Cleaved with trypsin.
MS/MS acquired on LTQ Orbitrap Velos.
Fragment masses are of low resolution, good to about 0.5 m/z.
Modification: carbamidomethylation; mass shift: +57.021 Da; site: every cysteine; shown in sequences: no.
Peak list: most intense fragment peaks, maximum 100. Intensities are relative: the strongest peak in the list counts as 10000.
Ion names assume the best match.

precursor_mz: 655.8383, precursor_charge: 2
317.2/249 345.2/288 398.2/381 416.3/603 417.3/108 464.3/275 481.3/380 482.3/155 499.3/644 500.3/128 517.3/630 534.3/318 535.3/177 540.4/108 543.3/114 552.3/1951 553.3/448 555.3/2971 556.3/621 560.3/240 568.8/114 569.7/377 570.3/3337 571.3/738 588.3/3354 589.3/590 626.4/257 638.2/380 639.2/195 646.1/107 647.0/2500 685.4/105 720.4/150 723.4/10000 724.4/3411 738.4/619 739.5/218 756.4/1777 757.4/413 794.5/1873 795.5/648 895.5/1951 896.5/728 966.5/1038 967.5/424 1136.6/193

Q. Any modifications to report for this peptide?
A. Nope.

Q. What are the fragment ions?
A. {"y(7)": 723.4, "y(7) isotope": 724.4, "b(7)": 588.3, "b(7)-H2O": 570.3, "y(5)": 555.3, "precursor-H2O++": 647.0, "y(9)": 895.5, "y(8)": 794.5, "b(9)": 756.4, "y(10)": 966.5, "y(9) isotope": 896.5, "y(8) isotope": 795.5, "b(6)-H2O": 499.3, "b(6)": 517.3, "y(5) isotope": 556.3, "b(9)-H2O": 738.4, "b(5)": 416.3, "b(7) isotope": 589.3, "y(10) isotope": 967.5, "b(9) isotope": 757.4, "b(5)-H2O": 398.2, "b(4)": 345.2, "y(6)": 626.4, "a(4)": 317.2, "b(9)-H2O isotope": 739.5, "b(6)-H2O isotope": 500.3, "b(5) isotope": 417.3, "b(8)": 685.4}

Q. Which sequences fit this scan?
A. SSGLATAPAPGPER
Match confidence: 99%

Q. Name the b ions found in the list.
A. b4, b5, b6, b7, b8 and b9.

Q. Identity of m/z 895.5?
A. m/z 895.5, ion y(9), the last 9 residues (TAPAPGPER), charge 1+.